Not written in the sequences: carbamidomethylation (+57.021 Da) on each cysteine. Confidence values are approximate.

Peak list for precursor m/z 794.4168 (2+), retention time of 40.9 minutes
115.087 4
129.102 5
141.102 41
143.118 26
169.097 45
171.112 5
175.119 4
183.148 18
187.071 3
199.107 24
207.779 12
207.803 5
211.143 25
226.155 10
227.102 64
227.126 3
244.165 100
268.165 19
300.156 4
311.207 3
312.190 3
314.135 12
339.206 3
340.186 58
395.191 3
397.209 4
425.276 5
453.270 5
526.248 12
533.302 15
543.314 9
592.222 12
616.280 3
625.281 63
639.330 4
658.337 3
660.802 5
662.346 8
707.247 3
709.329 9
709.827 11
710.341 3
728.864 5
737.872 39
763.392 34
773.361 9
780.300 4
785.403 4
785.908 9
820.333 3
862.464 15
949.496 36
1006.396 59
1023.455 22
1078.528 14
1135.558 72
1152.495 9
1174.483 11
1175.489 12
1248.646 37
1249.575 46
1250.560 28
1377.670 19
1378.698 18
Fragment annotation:
175.12  y1+
183.15  a2+
211.14  b2+
300.16  internal-ELG
312.19  a3+
340.19  b3+
397.21  internal-PELG
425.28  a4+
453.27  b4+
526.25  internal-PELGE
533.30  y5+
639.33  b6+
662.35  y6+
728.86  y14-H2O++
737.87  y14++
763.39  y7+
785.40  prec-H2O++
785.91  prec-NH3++
862.46  y8+
949.50  y9+
1078.53  y10+
1135.56  y11+
1248.65  y12+
1377.67  y13+
Assignment: LPELGESVTEGTVTR, probability 0.99
Modified residues: none
Elemental formula: C67H114N18O26
Monoisotopic mass: 1586.8152 Da
Cleavages seen: 11 of 14
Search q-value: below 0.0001
Protein match: Dihydrolipoamide acetyltransferase component of pyruvate dehydrogenase complex (RAM_11045, A0A9R0NU52)
Likely interfering peptide: GIPAPESYDDLADPK, 2+, precursor 794.38. Ions: b2+ 171.11, y2+ 244.17, b3+ 268.17, y5+ 543.31, y6+ 658.34, y7+ 773.36, y9+ 1023.46

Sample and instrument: Sample origin: Amycolatopsis mediterranei S699. The sample: material: cells. The protease used was trypsin. Instrument of acquisition: Q Exactive.